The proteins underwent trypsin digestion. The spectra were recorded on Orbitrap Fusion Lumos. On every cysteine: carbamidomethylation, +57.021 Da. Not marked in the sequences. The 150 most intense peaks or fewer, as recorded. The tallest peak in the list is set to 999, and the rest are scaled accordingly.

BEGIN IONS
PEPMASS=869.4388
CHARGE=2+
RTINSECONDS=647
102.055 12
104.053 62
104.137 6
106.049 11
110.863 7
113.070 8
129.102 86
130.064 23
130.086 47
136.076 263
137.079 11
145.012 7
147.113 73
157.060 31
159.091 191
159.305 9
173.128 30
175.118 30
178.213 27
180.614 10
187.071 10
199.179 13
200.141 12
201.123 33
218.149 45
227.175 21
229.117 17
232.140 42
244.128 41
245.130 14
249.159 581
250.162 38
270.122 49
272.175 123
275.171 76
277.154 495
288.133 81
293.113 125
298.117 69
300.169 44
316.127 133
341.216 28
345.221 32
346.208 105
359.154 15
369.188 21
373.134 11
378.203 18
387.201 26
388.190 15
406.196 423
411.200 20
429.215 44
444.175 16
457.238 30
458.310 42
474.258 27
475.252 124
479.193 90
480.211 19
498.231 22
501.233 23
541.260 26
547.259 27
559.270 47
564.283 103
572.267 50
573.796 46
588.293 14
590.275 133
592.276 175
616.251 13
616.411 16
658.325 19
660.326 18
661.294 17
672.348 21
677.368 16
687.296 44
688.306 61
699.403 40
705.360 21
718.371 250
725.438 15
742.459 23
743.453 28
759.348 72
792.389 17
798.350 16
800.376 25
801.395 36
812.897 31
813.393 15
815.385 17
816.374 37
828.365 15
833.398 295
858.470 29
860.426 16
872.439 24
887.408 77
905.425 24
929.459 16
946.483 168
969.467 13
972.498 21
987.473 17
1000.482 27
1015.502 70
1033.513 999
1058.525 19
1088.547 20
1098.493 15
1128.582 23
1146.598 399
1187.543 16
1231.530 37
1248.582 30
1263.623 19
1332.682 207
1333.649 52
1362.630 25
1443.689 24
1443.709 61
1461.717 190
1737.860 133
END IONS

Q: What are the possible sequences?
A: LYEWISIDKDEAGAK (confidence 99%)

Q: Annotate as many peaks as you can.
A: imm(E) 102.055; y1-H2O 129.102; y1-NH3 130.086; imm(Y) 136.076; imm(Y) iso1 137.079; y1 147.113; imm(W) 159.091; y2-H2O 200.141; y2-NH3 201.123; y2 218.149; internal-ID 229.117; internal-DK 244.128; internal-DK iso1 245.130; a2 249.159; a2 iso1 250.162; internal-WI-CO 272.175; y3 275.171; b2 277.154; internal-EW-CO 288.133; internal-YE 293.113; internal-EW-H2O 298.117; internal-WI 300.169; internal-EW 316.127; y4 346.208; internal-DKD 359.154; internal-DEAG 373.134; a3 378.203; internal-WIS 387.201; b3-H2O 388.190; b3 406.196; internal-EWI-H2O 411.200; internal-EWI 429.215; y5-H2O 457.238; y5 475.252; internal-YEW 479.193; a4 564.283; y6-H2O 572.267; y11++ 573.796; y6 590.275; b4 592.276; y12-NH3++ 658.325; a5 677.368; b5 705.360; y7 718.371; b6 792.389; y14++ 812.897; y14++ iso1 813.393; y8-H2O 815.385; y8-NH3 816.374; y8 833.398; precursor-H2O++ 860.426; y9-NH3 929.459; y9 946.483; y10-H2O 1015.502; y10 1033.513; y11-H2O 1128.582; y11 1146.598; b10 1263.623; y12 1332.682; y13-H2O 1443.709; y13 1461.717; precursor 1737.860

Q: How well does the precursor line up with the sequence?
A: The calculated m/z comes out at 869.4383, for an error of +0.5 ppm.

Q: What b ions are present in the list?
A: b2, b3, b4, b5, b6 and b10.